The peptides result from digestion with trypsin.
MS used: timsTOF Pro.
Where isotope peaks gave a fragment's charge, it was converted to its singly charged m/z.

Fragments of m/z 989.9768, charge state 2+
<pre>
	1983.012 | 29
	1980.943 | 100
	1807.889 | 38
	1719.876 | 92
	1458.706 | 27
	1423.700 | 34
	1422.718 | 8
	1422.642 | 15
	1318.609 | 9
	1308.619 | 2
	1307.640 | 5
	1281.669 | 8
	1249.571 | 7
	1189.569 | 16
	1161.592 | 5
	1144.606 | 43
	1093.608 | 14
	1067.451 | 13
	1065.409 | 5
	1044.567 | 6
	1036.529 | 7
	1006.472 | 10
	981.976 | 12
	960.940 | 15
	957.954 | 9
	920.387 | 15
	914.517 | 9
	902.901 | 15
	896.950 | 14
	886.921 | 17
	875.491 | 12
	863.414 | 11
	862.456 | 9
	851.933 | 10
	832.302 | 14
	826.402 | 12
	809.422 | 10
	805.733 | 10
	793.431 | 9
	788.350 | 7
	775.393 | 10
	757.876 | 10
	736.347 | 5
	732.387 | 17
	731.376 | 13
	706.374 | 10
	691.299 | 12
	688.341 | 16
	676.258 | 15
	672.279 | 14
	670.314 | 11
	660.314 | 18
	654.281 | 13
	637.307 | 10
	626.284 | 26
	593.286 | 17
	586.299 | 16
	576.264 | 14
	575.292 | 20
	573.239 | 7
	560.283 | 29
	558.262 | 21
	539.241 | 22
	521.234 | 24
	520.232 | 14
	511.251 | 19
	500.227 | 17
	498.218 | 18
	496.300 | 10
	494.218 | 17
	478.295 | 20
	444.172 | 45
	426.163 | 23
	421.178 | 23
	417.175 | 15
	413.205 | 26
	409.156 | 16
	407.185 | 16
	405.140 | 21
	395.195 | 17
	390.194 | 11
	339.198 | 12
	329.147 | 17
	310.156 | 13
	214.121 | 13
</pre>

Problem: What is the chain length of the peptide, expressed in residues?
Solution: A total of 17 residues.

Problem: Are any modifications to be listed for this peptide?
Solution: No modifications to list.

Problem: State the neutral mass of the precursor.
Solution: 1977.939 Da, which is the difference m/z − 1.00728 multiplied by 2.

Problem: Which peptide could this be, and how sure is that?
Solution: GDSPSIDYTELLQHFEK (0.99)

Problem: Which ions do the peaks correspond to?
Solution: 413.205 is PSID internal; 426.163 is b5-H2O; 444.172 is b5; 539.241 is b6-H2O; 560.283 is y4; 576.264 is PSIDY internal; 654.281 is b7-H2O; 672.279 is b7; 688.341 is y5; 851.933 is y14-NH3^2+; 914.517 is y7; 1144.606 is y9; 1307.640 is y10; 1422.718 is y11; 1719.876 is y14

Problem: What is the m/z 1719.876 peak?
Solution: The peak at m/z 1719.876 is the ion y14, which here means the last 14 residues (PSIDYTELLQHFEK), charge 1+.

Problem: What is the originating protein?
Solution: Protein VAC14 homolog (Vac14, Q80WQ2), residues 741 to 757.

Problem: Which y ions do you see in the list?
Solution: y4, y5, y7, y9, y10, y11 and y14.

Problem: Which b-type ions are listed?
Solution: b5 and b7.